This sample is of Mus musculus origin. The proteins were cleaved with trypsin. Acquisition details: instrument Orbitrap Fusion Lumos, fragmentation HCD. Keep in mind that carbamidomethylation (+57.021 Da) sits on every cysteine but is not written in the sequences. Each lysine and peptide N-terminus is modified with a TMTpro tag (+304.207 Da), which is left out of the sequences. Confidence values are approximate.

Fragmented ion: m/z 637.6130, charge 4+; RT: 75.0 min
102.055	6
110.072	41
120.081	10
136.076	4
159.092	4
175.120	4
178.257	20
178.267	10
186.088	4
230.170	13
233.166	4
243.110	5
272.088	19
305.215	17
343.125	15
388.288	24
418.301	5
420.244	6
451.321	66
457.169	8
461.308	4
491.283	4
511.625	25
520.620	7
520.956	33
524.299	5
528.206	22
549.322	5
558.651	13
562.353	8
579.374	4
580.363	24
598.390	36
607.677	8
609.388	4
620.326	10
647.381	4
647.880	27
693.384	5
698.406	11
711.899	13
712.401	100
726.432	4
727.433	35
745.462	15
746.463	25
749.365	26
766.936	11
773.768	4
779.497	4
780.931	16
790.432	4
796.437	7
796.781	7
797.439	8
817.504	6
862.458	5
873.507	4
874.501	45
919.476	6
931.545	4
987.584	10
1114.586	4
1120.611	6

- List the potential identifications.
  DAEEIKEHLFFEK
Assignment confidence: very strong

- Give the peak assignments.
  b7^2 = 712.401; y1 = 451.321; y4 = 874.501; H immonium = 110.072; y3 = 727.433; b8^3 = 520.956; b6^2 = 647.880; b4 = 749.365; y2 = 580.363; intact tag = 305.215; b8^2 = 780.931; b9^3 = 558.651; y5 = 987.584; F immonium = 120.081; b3 = 620.326; y2-H2O = 562.353; b10^3 = 607.677; b1 = 420.244; E immonium = 102.055; b2 = 491.283

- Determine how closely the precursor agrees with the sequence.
  The expected m/z is 637.6123, making the error +1.0 ppm.